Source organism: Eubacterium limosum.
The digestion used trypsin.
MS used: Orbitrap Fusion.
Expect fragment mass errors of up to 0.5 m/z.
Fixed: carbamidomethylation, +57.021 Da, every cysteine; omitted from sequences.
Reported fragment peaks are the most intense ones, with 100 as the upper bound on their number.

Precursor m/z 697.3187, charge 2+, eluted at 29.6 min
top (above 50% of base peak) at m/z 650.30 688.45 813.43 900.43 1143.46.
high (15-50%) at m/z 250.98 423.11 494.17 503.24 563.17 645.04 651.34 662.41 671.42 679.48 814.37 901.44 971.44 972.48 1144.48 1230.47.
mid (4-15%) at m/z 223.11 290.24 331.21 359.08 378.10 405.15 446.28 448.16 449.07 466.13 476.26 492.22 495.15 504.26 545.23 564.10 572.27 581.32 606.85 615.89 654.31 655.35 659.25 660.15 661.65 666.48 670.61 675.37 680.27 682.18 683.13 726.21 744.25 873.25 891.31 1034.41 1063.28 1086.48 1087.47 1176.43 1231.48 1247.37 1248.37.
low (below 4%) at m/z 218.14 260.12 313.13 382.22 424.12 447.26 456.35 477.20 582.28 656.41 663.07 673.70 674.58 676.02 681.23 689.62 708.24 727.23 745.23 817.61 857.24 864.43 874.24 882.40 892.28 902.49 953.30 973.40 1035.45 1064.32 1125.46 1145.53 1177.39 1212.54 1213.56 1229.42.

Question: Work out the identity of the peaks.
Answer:
218.14	y2 +AK
331.21	y3 +L
446.28	y4 +D
503.24	y5 +G
650.30	y6 +F
813.43	y7 +Y
900.43	y8 +S
971.44	y9 +A
1086.48	y10 +D
1143.46	y11 +G
572.27	y11(2+)
1230.47	y12 +S
615.89	y12(2+)
250.98	b2 +YS
423.11	b4 +GD
494.17	b5 +A
581.32	b6 +S
744.25	b7 +Y
891.31	b8 +F
1063.28	b10 +GD
1176.43	b11 +L
882.40	y8-18
1125.46	y11-18
1212.54	y12-18
405.15	b4-18
476.26	b5-18
563.17	b6-18
726.21	b7-18
873.25	b8-18
1229.42	b12-18
223.11	a2
466.13	a5
688.45	prec-18(2+)
424.12	b4 13C
447.26	y4 13C
477.20	b5-18 13C
495.15	b5 13C
504.26	y5 13C
564.10	b6-18 13C
582.28	b6 13C
651.34	y6 13C
727.23	b7-18 13C
745.23	b7 13C
814.37	y7 13C
874.24	b8-18 13C
892.28	b8 13C
901.44	y8 13C
972.48	y9 13C
1064.32	b10 13C
1087.47	y10 13C
1144.48	y11 13C
1177.39	b11 13C
1231.48	y12 13C

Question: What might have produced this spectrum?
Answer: YSGDASYFGDLAK
Certainty: firm
Alternatives: none close

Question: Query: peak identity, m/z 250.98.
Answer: The identity of the m/z 250.98 peak is b2: the first 2 residues (YS), charge 1+.

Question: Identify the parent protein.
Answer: YozE family protein (B2M23_17465, A0AAC9W4I5), residues 15 to 27.